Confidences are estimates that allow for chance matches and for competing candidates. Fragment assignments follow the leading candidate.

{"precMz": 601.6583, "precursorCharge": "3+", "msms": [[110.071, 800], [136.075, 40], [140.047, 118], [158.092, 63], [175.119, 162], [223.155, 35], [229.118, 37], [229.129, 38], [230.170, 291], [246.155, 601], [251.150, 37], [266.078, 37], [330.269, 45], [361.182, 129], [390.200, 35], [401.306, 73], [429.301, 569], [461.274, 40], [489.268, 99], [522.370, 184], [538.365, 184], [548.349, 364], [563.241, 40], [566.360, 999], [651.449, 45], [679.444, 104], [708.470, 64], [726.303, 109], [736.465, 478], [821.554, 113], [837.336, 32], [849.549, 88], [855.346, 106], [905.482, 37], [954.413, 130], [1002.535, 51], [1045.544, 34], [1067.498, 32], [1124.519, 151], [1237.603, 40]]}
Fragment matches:
  175.119 y1
  246.155 y2
  361.182 y3
  563.241 y5
  726.303 y6
  855.346 y7
  954.413 y8
  1067.498 y9
  1124.519 y10
  1237.603 y11
  429.301 b2
  566.360 b3
  679.444 b4
  736.465 b5
  849.549 b6
  158.092 y1-NH3
  229.129 y2-NH3
  837.336 y7-H2O
  548.349 b3-H2O
  330.269 a1
  401.306 a2
  538.365 a3
  651.449 a4
  708.470 a5
  821.554 a6
  223.155 internal-HL-CO
  229.118 internal-VE
  251.150 internal-HL
  110.071 H immonium
  136.075 Y immonium
  230.170 whole tag
Rank 1: K[TMT6plex]AHLGIVEYSDDAR
Conf.: probable, 95%
Mods: a TMT 6/10/11-plex tag on K1
Intensity explained: 90%
Bond coverage: 11 of 13
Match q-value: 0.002
Precursor neutral mass: 1801.953 Da
Residues the ladder does not order: K1-A2, S10-D11

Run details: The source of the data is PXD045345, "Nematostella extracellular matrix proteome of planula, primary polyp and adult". The sample was sourced from Nematostella vectensis. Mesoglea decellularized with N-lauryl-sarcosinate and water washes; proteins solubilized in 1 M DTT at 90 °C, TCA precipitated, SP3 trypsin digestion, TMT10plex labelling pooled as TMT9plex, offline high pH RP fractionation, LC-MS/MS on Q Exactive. The protease used was trypsin. Recorded on Q Exactive.